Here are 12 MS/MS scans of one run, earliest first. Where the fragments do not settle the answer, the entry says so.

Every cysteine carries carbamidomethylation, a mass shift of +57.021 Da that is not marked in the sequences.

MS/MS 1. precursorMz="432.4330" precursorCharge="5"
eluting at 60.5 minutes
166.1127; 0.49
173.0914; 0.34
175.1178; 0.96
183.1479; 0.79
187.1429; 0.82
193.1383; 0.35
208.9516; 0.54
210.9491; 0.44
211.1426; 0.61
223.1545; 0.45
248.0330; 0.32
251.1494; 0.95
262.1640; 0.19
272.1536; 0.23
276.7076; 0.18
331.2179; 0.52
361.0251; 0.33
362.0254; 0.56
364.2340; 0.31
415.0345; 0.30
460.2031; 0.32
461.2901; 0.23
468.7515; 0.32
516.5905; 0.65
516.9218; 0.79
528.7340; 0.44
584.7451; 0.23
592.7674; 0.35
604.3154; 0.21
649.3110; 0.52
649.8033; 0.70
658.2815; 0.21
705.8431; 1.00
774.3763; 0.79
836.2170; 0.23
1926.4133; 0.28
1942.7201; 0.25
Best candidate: ATLPLLHLLQHCSEPDRR with an M+2 precursor, probability 99%
Bond coverage: 10 of 17
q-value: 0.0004
Taxon: Nitrospira moscoviensis
Residues whose order the peaks leave open: A1-T2, L3-L6, C12-E14, P15-D16
Identified fragments:
175.1178,y1
331.2179,y2
166.1127,y2++
272.1536,y4++
460.2031,y7++
528.7340,y8++
592.7674,y9++
649.3110,y10++
705.8431,y11++
774.3763,y12++
516.5905,y12+++
173.0914,b2
364.2340,int(LLH)
516.9218,y12+++ 13C

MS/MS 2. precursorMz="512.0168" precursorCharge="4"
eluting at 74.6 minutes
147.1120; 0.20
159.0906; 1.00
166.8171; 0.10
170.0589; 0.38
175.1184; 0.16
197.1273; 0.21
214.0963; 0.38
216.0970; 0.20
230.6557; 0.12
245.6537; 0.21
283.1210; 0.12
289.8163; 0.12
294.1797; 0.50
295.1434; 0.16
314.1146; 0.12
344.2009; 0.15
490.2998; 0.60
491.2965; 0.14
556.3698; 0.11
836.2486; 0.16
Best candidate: WWSQSAIHLAMKDPVFK with an M+1 precursor, probability 85%
Bond coverage: 4 of 16
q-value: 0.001
Taxon: Nitrospira moscoviensis
Residues whose order the peaks leave open: W1-D13
Identified fragments:
147.1120,y1
294.1797,y2
197.1273,y3++
490.2998,y4
245.6537,y4++
216.0970,int(SQ)
159.0906,W immonium

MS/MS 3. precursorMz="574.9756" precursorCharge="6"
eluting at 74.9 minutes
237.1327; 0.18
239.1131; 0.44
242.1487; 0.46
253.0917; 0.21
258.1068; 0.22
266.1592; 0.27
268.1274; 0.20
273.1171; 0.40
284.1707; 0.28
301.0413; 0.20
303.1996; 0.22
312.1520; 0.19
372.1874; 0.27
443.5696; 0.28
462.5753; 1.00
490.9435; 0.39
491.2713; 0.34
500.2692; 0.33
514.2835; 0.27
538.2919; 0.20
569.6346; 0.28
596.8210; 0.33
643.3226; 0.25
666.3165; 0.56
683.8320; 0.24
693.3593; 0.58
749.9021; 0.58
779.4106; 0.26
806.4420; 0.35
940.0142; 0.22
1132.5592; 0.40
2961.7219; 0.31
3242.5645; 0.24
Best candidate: AAGRPGHIFNLGHGILPSTPVDHVAATIEMVHK with an M+2 precursor, probability 90%
Bond coverage: 8 of 32
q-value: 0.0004
Taxon: Nitrospira moscoviensis
Residues whose order the peaks leave open: A1-H13, P17-V24, A25-I28, M30-V31, H32-K33
Identified fragments:
284.1707,y2
514.2835,y4
643.3226,y5
500.2692,y9++
443.5696,b13+++
693.3593,b14++
462.5753,b14+++
749.9021,b15++
806.4420,b16++
266.1592,y2-H2O
940.0142,b19-H2O++
237.1327,int(HV)
242.1487,int(VAA)
253.0917,int(DH)
312.1520,int(PVD)

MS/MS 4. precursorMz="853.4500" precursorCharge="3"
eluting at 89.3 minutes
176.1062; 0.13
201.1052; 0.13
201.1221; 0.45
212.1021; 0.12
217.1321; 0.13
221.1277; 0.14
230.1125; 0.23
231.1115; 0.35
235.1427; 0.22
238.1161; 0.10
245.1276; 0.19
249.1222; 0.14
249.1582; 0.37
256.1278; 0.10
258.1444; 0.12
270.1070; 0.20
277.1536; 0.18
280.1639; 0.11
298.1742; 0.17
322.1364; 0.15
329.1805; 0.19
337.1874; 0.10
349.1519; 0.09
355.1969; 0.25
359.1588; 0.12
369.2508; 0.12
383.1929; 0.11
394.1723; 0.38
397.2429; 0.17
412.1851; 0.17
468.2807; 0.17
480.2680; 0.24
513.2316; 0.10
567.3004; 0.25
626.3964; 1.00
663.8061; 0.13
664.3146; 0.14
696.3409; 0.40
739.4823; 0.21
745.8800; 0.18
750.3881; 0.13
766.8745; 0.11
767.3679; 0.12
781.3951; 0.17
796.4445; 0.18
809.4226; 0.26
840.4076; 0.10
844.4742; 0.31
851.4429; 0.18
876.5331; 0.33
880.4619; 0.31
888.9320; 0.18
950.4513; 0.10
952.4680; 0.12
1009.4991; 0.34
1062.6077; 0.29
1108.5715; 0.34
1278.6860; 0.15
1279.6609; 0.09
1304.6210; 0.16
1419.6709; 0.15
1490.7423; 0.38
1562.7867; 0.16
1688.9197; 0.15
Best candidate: TVAPSLVASAVAPDGIVEAIESPAHR with an M+1 precursor, probability 90%
Bond coverage: 11 of 25
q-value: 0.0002
Taxon: Nitrospira moscoviensis
Residues whose order the peaks leave open: T1-V2, A3-V11, P13-D14, G15-I16, P23-R26
Identified fragments:
480.2680,y4
567.3004,y5
696.3409,y6
809.4226,y7
880.4619,y8
1009.4991,y9
1108.5715,y10
1278.6860,y12
1490.7423,y14
745.8800,y14++
781.3951,y15++
201.1221,b2
212.1021,int(ASA-H2O)
230.1125,int(ASA)
238.1161,int(APS-H2O)
256.1278,int(APS)
258.1444,int(VAS)
270.1070,int(PDG)
280.1639,int(PSL-H2O)
298.1742,int(PSL)
329.1805,int(VASA)
355.1969,int(VAPS)
383.1929,int(VAPD)
397.2429,int(PSLV)
468.2807,int(PSLVA)

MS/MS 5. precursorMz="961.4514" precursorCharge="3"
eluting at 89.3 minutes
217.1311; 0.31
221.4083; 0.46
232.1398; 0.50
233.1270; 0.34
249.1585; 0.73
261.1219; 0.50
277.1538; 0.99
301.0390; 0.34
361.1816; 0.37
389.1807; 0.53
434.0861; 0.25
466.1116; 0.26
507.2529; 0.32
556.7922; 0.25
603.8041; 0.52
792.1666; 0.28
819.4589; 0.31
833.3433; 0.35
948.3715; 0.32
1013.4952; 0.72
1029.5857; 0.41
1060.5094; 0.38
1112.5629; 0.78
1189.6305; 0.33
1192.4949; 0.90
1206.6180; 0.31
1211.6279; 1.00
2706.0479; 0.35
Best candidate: RLGINQDSEVVIYSNPFDNWGDEGR with an M+2 precursor, probability 65% or RLGINQDSEVVIYSN[+0.9840]PFDNWGDEGR with an M+1 precursor, probability 25%
Either deamidation, or the instrument picked a heavier isotope.
Taxon: Nitrospira moscoviensis
Identified fragments, taking the likeliest candidate:
232.1398,y2
361.1816,y3
833.3433,y7
948.3715,y8
1192.4949,y10
1013.4952,b9
507.2529,b9++
1112.5629,b10
556.7922,b10++
1211.6279,b11
249.1585,int(IY-CO)
277.1538,int(IY)

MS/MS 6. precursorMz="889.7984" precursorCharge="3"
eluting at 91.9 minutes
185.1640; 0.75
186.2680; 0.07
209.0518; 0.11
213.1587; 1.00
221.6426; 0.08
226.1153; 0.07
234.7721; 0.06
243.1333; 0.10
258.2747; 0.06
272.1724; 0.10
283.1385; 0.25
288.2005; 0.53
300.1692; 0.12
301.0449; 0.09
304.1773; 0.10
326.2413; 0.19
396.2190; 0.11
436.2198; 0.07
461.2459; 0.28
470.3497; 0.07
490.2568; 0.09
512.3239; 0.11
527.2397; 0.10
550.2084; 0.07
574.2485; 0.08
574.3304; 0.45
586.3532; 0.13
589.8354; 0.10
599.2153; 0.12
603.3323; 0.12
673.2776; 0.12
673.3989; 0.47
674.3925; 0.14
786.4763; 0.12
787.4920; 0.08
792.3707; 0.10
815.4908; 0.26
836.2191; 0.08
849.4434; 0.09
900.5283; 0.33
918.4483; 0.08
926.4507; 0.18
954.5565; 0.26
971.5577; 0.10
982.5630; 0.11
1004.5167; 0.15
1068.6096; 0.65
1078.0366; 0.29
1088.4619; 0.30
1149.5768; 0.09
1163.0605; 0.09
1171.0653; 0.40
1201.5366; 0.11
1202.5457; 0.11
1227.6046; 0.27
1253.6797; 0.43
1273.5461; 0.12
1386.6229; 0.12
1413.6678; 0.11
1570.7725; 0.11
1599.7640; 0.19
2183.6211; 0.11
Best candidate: VLIWFRPPECN[+0.9840]GQPANLVLGQTR with an M+1 precursor, probability 90%
Bond coverage: 13 of 22
Residues whose order the peaks leave open: V1-L2, P7-N11, G12-Q13, G20-R23
Identified fragments:
461.2459,y4
574.3304,y5
673.3989,y6
786.4763,y7
900.5283,y8
971.5577,y9
1068.6096,y10
1253.6797,y12
926.4507,y17++
1004.5167,y18++
1078.0366,y19++
1171.0653,y20++
1227.6046,y21++
213.1587,b2
326.2413,b3
512.3239,b4
815.4908,b6
589.8354,y11-H2O++
185.1640,a2
787.4920,a6
272.1724,int(IW-CO)
283.1385,int(GQP)
300.1692,int(IW)
304.1773,int(FR)
490.2568,int(WFR)

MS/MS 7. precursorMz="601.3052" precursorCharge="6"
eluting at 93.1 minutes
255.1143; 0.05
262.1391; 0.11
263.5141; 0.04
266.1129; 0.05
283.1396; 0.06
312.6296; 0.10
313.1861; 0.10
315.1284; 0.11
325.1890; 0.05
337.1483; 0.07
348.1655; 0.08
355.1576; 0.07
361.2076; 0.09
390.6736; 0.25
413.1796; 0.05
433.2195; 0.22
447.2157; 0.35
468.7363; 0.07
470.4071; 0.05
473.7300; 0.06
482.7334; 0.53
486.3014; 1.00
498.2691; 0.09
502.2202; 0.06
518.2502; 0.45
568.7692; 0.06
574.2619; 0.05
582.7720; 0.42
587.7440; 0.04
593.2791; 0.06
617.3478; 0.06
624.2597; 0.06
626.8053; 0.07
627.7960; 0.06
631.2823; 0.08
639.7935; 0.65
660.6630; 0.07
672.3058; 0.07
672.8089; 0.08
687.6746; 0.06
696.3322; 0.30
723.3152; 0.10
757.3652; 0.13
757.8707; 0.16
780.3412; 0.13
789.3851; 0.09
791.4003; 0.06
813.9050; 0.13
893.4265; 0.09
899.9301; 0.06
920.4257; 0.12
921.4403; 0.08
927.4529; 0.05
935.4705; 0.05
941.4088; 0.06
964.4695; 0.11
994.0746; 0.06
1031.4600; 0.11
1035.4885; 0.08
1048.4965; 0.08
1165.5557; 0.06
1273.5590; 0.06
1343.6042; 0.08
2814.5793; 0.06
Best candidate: HAYHDVGLAAENLVLQATALGLASHQMAGYHVDK with an M+2 precursor, probability 98%
Bond coverage: 21 of 33
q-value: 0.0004
Taxon: Nitrospira moscoviensis
Residues whose order the peaks leave open: H1-H4, V14-Q16, A17-A19, G21-L22, A23-S24, A28-Y30, D33-K34
Identified fragments:
262.1391,y2
361.2076,y3
498.2691,y4
789.3851,y7
920.4257,y8
1048.4965,y9
593.2791,y10++
1343.6042,y12
672.3058,y12++
757.3652,y14++
813.9050,y15++
935.4705,y18++
255.1143,b4++
624.2597,b5
312.6296,b5++
723.3152,b6
780.3412,b7
390.6736,b7++
893.4265,b8
447.2157,b8++
964.4695,b9
482.7334,b9++
1035.4885,b10
518.2502,b10++
582.7720,b11++
639.7935,b12++
696.3322,b13++
1031.4600,y9-NH3
627.7960,y11-H2O++
473.7300,b9-H2O++
631.2823,b12-NH3++
313.1861,int(LQA)
315.1284,int(AEN)
672.8089,y12++ 13C
757.8707,y14++ 13C

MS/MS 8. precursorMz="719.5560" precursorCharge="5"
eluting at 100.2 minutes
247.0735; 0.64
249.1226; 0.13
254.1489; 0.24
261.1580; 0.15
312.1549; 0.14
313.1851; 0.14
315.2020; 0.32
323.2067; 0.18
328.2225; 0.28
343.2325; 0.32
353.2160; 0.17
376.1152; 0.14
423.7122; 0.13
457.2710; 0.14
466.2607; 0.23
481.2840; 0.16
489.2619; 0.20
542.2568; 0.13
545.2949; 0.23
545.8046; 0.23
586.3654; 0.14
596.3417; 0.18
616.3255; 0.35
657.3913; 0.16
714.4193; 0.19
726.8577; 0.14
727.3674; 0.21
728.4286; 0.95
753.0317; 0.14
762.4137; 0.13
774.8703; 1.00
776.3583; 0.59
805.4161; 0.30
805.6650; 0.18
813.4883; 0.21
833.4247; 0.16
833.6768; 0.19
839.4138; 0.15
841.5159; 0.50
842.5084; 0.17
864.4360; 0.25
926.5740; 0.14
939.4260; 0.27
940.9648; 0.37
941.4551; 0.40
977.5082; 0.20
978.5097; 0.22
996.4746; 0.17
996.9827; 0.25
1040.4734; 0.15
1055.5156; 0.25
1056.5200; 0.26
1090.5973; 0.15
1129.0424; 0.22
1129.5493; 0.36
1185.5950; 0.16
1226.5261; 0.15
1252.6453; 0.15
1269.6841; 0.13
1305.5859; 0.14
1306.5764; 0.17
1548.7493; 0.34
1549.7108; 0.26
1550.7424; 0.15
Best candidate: DMESLIHHFIIFTQGFKPPKGETYCATEAPK with an M+1 precursor, probability 90%
Bond coverage: 14 of 30
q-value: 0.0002
Taxon: Nitrospira moscoviensis
Residues whose order the peaks leave open: D1-M2, S4-I10, T13-Q14, G15-K17, P18-K20, G21-E22, T27-E28, A29-K31
Identified fragments:
315.2020,y3
545.2949,y5
616.3255,y6
776.3583,y7
939.4260,y8
1040.4734,y9
1226.5261,y11
1548.7493,y14
774.8703,y14++
940.9648,y17++
1055.5156,y19++
1129.0424,y20++
753.0317,y20+++
1185.5950,y21++
247.0735,b2
376.1152,b3
996.4746,y18-NH3++
323.2067,int(KPP)
996.9827,y18-NH3++ 13C
1129.5493,y20++ 13C

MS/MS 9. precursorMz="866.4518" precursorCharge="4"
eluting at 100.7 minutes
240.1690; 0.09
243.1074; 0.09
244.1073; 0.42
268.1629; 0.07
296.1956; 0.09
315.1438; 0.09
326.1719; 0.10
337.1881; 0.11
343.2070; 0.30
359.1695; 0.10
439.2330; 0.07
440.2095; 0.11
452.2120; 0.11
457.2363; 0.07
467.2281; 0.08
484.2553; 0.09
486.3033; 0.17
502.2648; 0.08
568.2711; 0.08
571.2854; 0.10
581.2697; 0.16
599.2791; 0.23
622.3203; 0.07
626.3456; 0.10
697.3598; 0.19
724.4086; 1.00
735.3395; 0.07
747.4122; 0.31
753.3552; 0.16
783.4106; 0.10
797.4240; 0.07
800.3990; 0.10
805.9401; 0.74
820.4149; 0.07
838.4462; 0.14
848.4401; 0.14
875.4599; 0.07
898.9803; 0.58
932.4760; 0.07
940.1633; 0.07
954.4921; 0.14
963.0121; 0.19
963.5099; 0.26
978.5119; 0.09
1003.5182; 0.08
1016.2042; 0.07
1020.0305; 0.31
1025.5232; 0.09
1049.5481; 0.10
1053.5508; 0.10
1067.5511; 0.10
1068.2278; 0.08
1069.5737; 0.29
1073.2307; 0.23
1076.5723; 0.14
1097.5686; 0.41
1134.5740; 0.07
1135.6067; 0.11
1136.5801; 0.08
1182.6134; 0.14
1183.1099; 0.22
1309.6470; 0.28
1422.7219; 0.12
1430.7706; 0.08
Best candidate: GWATLDRPTVPDINQWYPVVWLRPQEPAR with an M+2 precursor, probability 99%
Bond coverage: 14 of 28
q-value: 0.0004
Taxon: Nitrospira moscoviensis
Residues whose order the peaks leave open: G1-W2, T4-R7, P8-V10, P11-D12, P18-V19, V20-R23, Q25-E26, P27-R29
Identified fragments:
343.2070,y3
697.3598,y6
626.3456,y10++
724.4086,y12++
805.9401,y13++
898.9803,y14++
963.0121,y15++
1020.0305,y16++
1076.5723,y17++
1182.6134,y19++
1049.5481,y26+++
1073.2307,y27+++
244.1073,b2
315.1438,b3
800.3990,b7
1097.5686,b10
1309.6470,b12
1422.7219,b13
954.4921,b24+++
797.4240,y13-NH3++
1069.5737,a10
243.1074,int(NQ)
296.1956,int(PVV)
326.1719,int(PDI)
359.1695,int(WAT)
440.2095,int(PDIN)
452.2120,int(PQEP)
568.2711,int(PDINQ)
963.5099,y15++ 13C
1183.1099,y19++ 13C

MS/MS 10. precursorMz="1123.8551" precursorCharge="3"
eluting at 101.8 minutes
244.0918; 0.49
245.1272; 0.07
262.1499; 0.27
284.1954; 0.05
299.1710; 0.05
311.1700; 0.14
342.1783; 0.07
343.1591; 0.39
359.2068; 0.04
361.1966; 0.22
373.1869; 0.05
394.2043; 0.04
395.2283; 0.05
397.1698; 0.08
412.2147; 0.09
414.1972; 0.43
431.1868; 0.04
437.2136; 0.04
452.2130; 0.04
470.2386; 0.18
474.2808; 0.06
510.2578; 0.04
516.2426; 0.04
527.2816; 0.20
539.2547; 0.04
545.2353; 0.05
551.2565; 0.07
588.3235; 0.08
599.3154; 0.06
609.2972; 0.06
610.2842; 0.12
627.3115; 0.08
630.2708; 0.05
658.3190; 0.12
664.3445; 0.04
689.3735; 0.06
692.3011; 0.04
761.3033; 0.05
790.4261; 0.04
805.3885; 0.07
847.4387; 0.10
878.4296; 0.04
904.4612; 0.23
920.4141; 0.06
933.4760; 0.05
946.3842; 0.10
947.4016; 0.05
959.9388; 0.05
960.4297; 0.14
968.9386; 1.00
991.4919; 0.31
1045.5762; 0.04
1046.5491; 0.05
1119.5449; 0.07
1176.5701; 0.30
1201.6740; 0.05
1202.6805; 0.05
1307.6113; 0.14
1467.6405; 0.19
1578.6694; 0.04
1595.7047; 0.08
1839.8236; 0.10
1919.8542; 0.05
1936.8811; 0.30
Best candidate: DQVAIMFPVNTSGAPPFQCMGQSGGTTNIWR with an M+2 precursor, probability 70% or DQVAIMFPVN[+0.9840]TSGAPPFQCMGQSGGTTNIWR with an M+1 precursor, probability 30%
Either deamidation, or the instrument picked a heavier isotope.
Taxon: Nitrospira moscoviensis
Identified fragments, taking the likeliest candidate:
361.1966,y2
474.2808,y3
588.3235,y4
689.3735,y5
847.4387,y7
904.4612,y8
991.4919,y9
1119.5449,y10
1176.5701,y11
1307.6113,y12
1467.6405,y13
1595.7047,y14
1839.8236,y16
920.4141,y16++
1936.8811,y17
968.9386,y17++
244.0918,b2
343.1591,b3
414.1972,b4
527.2816,b5
658.3190,b6
805.3885,b7
1578.6694,y14-NH3
1919.8542,y17-NH3
959.9388,y17-H2O++
960.4297,y17-NH3++
397.1698,b4-NH3
510.2578,b5-NH3
245.1272,int(FP)
284.1954,int(VAI)
299.1710,int(QVA)
311.1700,int(PVN)
342.1783,int(PPF)
373.1869,int(PFQ)
412.2147,int(PVNT)
470.2386,int(PPFQ)
630.2708,int(PPFQC)
761.3033,int(PPFQCM)

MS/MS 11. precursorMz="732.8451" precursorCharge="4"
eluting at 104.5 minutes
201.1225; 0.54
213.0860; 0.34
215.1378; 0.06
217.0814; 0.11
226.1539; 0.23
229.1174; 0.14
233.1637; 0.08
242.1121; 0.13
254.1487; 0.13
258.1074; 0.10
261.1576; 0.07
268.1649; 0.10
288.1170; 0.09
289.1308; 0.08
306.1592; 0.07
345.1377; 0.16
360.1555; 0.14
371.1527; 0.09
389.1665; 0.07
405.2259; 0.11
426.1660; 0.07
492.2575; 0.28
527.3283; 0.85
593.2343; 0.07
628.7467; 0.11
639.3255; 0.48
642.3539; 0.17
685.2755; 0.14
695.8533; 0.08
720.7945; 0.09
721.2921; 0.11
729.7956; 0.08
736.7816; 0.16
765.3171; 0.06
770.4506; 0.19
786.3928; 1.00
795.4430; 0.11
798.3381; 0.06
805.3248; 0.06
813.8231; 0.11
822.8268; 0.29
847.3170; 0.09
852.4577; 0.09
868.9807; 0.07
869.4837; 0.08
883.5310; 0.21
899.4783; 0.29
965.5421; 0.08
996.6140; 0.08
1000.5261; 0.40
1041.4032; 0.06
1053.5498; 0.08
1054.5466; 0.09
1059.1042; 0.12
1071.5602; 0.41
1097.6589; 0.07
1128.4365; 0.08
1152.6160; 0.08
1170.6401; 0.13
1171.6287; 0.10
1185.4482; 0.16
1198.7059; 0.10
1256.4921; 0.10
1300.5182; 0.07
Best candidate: ATSEAGSGHPSSCASAADIVATLFFSVMR with an M+1 precursor, probability 99%
Bond coverage: 15 of 28
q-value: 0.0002
Taxon: Nitrospira moscoviensis
Residues whose order the peaks leave open: A1-E4, A5-H9, P10-A14, S15-A16, M28-R29
Identified fragments:
306.1592,y2
405.2259,y3
492.2575,y4
639.3255,y5
786.3928,y6
899.4783,y7
1000.5261,y8
1071.5602,y9
1170.6401,y10
642.3539,y11++
389.1665,b4
798.3381,b9
1300.5182,b14
729.7956,b16++
765.3171,b17++
822.8268,b18++
289.1308,y2-NH3
1053.5498,y9-H2O
1152.6160,y10-H2O
242.1121,b3-H2O
371.1527,b4-H2O
685.2755,b15-H2O++
720.7945,b16-H2O++
813.8231,b18-H2O++
201.1225,int(DI-CO)
215.1378,int(TL)
217.0814,int(SE)
229.1174,int(DI)
233.1637,int(LF-CO)
258.1074,int(EAG)
261.1576,int(LF)
288.1170,int(SEA)
345.1377,int(SEAG)
721.2921,b16-H2O++ 13C
1054.5466,y9-H2O 13C

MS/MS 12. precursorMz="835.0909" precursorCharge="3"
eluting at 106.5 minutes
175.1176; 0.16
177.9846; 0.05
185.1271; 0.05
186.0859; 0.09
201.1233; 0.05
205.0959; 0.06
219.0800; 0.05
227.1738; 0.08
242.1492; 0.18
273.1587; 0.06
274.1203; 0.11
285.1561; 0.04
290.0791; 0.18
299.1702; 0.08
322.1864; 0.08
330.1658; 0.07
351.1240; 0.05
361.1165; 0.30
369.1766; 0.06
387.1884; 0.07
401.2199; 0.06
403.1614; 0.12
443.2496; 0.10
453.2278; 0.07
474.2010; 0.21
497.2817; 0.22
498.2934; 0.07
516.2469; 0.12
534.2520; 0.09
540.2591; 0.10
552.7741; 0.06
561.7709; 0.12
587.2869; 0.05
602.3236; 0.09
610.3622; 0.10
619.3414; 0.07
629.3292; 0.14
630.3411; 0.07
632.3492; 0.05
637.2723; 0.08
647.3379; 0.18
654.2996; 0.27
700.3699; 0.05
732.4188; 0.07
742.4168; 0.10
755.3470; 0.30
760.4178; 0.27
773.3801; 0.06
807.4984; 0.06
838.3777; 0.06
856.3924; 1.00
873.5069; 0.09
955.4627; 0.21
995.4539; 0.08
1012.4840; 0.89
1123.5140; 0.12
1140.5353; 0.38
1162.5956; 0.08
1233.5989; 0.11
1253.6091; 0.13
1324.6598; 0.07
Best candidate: FGLTDLILCEALQGVTTNSM[+15.9949]FR with an M+1 precursor, probability 80% or FGLTDLILCEALQGVTTN[+0.9840]SM[+15.9949]FR, probability 5%
Either deamidation, or the instrument picked a heavier isotope.
Taxon: Nitrospira moscoviensis
Identified fragments, taking the likeliest candidate:
175.1176,y1
322.1864,y2
205.0959,b2
534.2520,b5
647.3379,b6
760.4178,b7
873.5069,b8
1233.5989,b11
401.2199,b4-H2O
516.2469,b5-H2O
629.3292,b6-H2O
742.4168,b7-H2O
619.3414,a6

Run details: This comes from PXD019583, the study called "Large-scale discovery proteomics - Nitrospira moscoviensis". Taxonomy: Nitrospira moscoviensis. The sample: run type: fraction series; strain: M-1; genome: NZ_CP011801.1; material: cells; medium: NOB mineral salts medium with nitrite; setting: membrane bioreactor, steady state; extract: soluble protein fraction, high pH reversed-phase fractionated; fraction: high pH fraction 8. The enzyme used for digestion was trypsin. Run on Q Exactive.